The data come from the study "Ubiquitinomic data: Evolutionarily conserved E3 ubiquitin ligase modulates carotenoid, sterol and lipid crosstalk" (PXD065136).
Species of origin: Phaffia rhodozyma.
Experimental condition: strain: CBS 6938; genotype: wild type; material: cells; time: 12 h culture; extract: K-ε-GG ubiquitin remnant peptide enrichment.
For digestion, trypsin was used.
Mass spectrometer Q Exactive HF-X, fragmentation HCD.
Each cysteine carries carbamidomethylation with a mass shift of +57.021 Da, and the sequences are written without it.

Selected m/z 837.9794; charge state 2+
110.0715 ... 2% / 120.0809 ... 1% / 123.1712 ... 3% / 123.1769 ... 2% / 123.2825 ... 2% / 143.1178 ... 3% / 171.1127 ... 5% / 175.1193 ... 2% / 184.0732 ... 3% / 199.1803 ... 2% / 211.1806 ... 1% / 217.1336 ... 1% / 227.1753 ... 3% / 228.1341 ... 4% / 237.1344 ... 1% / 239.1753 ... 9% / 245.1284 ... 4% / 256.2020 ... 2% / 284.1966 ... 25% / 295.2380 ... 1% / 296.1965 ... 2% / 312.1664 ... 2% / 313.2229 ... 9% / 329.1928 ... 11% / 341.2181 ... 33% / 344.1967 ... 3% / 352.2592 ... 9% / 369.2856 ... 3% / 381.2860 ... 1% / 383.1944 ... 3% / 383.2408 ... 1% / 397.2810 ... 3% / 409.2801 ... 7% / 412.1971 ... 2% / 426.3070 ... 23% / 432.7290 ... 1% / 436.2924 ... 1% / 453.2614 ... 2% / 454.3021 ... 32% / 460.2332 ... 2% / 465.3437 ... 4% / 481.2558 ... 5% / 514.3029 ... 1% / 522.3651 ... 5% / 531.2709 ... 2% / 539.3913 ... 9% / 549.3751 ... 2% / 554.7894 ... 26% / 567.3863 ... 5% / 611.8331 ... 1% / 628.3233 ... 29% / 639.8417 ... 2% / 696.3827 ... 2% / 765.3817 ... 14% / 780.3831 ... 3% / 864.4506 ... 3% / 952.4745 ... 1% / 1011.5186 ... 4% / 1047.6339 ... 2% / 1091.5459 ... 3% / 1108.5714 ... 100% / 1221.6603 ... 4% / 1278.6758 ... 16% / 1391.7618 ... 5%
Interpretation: GLILGIPFVHPAMPGR, probability 99%
PTMs: none | Elemental formula: C79H127N21O17S | Error: +0.2 ppm | Share of listed intensity explained: 77% | Backbone bonds with an ion: 13 of 15 | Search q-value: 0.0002 | Taxon: Phaffia rhodozyma | Observed mass: 1673.944 Da
Assignments:
175.1193	y1
329.1928	y3
460.2332	y4
531.2709	y5
628.3233	y6
765.3817	y7
864.4506	y8
432.7290	y8²⁺
1011.5186	y9
1108.5714	y10
554.7894	y10²⁺
1221.6603	y11
1278.6758	y12
639.8417	y12²⁺
1391.7618	y13
696.3827	y13²⁺
171.1127	b2
284.1966	b3
397.2810	b4
454.3021	b5
567.3863	b6
1047.6339	b10
312.1664	y3-NH3
1091.5459	y10-NH3
436.2924	b5-H2O
549.3751	b6-H2O
143.1178	a2
256.2020	a3
369.2856	a4
426.3070	a5
539.3913	a6
199.1803	int(LI-CO)
217.1336	int(PF-CO)
227.1753	int(LI)
237.1344	int(VH)
245.1284	int(PF)
344.1967	int(PFV)
481.2558	int(PFVH)
110.0715	imm(H)
120.0809	imm(F)